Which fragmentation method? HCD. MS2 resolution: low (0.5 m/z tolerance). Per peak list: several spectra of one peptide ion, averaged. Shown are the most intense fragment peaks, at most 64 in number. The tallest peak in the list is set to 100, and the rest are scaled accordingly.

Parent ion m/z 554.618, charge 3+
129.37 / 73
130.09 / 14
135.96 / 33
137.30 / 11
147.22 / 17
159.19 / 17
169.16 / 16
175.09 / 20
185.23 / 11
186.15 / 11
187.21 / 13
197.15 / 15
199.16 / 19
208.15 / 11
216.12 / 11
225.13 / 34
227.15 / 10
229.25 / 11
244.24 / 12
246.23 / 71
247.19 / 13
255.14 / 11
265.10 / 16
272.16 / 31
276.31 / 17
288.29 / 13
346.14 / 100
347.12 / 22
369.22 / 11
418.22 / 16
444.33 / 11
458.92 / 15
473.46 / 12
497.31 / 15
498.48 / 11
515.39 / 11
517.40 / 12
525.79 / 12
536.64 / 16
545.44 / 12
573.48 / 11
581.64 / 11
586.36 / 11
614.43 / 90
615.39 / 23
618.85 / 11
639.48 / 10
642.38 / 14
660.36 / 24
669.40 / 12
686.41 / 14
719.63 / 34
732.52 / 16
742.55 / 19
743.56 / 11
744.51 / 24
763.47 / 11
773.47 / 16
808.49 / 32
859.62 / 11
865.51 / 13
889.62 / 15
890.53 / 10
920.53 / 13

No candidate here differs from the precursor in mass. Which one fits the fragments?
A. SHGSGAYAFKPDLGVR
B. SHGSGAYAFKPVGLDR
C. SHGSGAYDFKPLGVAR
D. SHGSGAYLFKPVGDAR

Option D: SHGSGAYLFKPVGDAR. b and y ions that find a matching peak: 11 for A, 10 for B, 13 for C and 18 for D.

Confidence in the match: confident
Interpreted peaks:
y1	175.09
y2	246.23
y4	418.22
y5	517.40
y6	614.43
y7	742.55
y8	889.62
y11²⁺	618.85
y14²⁺	719.63
b2	225.13
b4	369.22
b4²⁺	185.23
b6	497.31
b7	660.36
b8	773.47
b9	920.53
b11²⁺	573.48
b15²⁺	744.51
y2-NH3	229.25
a2	197.15
b7-H2O or b13-H2O²⁺	642.38
Imm-Y	135.96
y6 iso1	615.39
y7 iso1	743.56
y8 iso1	890.53